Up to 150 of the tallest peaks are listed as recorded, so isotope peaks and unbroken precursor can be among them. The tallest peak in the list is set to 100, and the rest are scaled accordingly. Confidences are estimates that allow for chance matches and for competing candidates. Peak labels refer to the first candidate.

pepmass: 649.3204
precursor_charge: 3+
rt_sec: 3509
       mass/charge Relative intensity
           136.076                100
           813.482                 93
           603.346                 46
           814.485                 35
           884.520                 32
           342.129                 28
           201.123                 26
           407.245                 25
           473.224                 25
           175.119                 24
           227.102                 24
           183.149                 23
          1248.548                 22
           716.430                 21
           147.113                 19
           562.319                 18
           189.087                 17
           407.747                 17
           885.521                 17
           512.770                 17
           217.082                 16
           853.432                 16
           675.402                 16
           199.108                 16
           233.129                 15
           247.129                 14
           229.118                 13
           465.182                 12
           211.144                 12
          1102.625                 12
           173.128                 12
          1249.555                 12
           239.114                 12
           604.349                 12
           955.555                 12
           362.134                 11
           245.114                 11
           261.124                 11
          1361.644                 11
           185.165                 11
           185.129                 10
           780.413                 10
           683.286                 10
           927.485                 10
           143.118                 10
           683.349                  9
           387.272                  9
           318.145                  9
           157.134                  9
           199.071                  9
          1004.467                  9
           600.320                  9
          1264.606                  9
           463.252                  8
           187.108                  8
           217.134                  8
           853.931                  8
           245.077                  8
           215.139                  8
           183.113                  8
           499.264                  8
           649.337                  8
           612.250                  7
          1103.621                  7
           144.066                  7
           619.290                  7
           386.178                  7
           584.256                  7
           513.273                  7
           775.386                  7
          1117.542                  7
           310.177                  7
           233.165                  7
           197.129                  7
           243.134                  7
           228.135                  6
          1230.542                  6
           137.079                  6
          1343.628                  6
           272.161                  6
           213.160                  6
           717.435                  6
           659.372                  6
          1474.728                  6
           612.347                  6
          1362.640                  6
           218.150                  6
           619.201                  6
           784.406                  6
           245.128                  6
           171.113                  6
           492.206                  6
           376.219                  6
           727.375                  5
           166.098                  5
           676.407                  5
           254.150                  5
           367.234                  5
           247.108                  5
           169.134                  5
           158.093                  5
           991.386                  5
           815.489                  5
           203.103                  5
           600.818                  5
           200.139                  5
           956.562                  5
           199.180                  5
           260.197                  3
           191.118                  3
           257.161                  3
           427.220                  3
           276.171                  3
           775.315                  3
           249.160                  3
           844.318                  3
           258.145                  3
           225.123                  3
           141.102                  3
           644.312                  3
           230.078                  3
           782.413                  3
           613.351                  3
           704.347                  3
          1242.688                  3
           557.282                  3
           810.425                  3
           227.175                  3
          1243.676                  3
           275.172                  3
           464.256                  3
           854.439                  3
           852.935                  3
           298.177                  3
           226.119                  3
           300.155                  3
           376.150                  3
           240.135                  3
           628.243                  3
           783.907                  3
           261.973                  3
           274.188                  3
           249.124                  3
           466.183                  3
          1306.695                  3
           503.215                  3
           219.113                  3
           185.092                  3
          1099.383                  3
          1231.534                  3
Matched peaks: 175.119 is y1 +R, 274.188 is y2 +V, 387.272 is y3 +I, 603.346 is y5 +SE, 716.430 is y6 +L, 813.482 is y7 +P, 407.245 is y7²⁺, 884.520 is y8 +A, 955.555 is y9 +A, 1102.625 is y10 +F, 783.907 is y14²⁺, 217.082 is b2 +DT, 844.318 is b7, 991.386 is b8 +F, 158.093 is y1-NH3, 257.161 is y2-NH3, 1242.688 is y12-CH4SO, 775.386 is y14-NH3²⁺, 199.071 is b2-H2O, 362.134 is b3-H2O, 189.087 is a2, 240.135 is internal AAP, 298.177 is internal PLS, 318.145 is internal PYG, 427.220 is internal PLSE, 465.182 is internal PYGM(ox), 612.250 is internal PYGM(ox)F, 683.286 is internal PYGM(ox)FA, 136.076 is Imm-Y, 137.079 is Imm-Y M+1, 407.747 is y7²⁺ M+1, 466.183 is internal PYGM(ox) M+1, 604.349 is y5 M+1, 717.435 is y6 M+1, 814.485 is y7 M+1, 815.489 is y7 M+2, 885.521 is y8 M+1, 956.562 is y9 M+1, 1103.621 is y10 M+1
Rank 1: DTYPYGM(ox)FAAPLSEIVR
Conf.: firm
Also possible: -
PTMs: oxidation on M7
Calculated monoisotopic mass: 1944.9292 Da
Bond coverage: 11 of 16
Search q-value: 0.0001
Source protein: Phenylacetate-coenzyme A ligase (Cthe_0615, A3DD21)
Residues: 71-87
Species: Acetivibrio thermocellus
Order taken from the database: D1-T2, P4-M7, S13-E14

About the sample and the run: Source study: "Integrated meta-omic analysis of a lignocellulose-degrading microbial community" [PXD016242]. Sample details: organism: SEM1b microbial consortium (Ruminiclostridium thermocellum, Coprothermobacter proteolyticus, Methanothermobacter thermautotrophicus and others); material: cells from culture; medium: spruce cellulose medium; time: 23 h. Proteins were cut into peptides with trypsin. MS/MS on Q Exactive, fragmentation by HCD.